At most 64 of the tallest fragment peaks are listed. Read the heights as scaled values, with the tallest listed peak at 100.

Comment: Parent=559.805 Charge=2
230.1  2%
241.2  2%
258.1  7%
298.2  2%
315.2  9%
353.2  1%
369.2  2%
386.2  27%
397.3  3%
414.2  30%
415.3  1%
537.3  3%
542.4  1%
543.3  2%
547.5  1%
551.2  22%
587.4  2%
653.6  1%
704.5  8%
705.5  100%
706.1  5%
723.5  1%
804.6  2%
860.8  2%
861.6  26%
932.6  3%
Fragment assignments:
230.1	a3
258.1	b3
386.2	a4
414.2	b4 or y4
705.5	y7
861.6	y8
932.6	y9
Best hit: DAARYGALPGK
Confidence in the match: low, 45%
Precursor neutral mass: 1117.595 Da

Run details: Sampled organism(s): Staphylococcus aureus subsp. aureus str. Newman. Peptides were produced with trypsin as the protease. Fragmentation | CID. Fragments were measured at unit resolution, so match them within 0.5 m/z.